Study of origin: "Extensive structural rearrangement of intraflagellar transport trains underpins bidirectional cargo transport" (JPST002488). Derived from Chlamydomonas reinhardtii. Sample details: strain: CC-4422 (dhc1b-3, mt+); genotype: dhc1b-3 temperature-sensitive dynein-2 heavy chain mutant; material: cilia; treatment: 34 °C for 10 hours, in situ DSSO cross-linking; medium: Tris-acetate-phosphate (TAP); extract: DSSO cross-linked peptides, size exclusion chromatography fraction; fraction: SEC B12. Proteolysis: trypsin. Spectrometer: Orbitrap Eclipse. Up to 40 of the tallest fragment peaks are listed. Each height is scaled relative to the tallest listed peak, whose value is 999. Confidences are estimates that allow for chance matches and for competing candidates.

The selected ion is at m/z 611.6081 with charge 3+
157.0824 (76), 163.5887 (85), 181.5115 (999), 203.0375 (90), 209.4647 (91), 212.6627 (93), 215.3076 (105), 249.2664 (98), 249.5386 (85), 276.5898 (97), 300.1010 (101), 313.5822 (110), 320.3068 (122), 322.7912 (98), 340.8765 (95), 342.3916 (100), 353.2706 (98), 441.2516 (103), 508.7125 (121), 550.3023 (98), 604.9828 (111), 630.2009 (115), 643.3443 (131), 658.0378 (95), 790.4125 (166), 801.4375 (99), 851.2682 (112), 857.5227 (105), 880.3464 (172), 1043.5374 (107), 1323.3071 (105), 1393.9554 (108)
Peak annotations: 441.2516 -> y3, 643.3443 -> y5, 790.4125 -> y6, 880.3464 -> b7
Possible sequences: {"LHHMDMDYFTTKFF": "90%"}
Mods: none | Formula: C86H117N19O22S2 | Calculated mass: 1831.8062 Da | Precursor error: -2.0 ppm | Backbone bonds with an ion: 4 of 13 | From protein: Eukaryotic translation initiation factor 3 subunit I (CHLRE_03g194400v5, A8IWL4) | Taxon: Chlamydomonas reinhardtii | Measured neutral mass: 1831.802 Da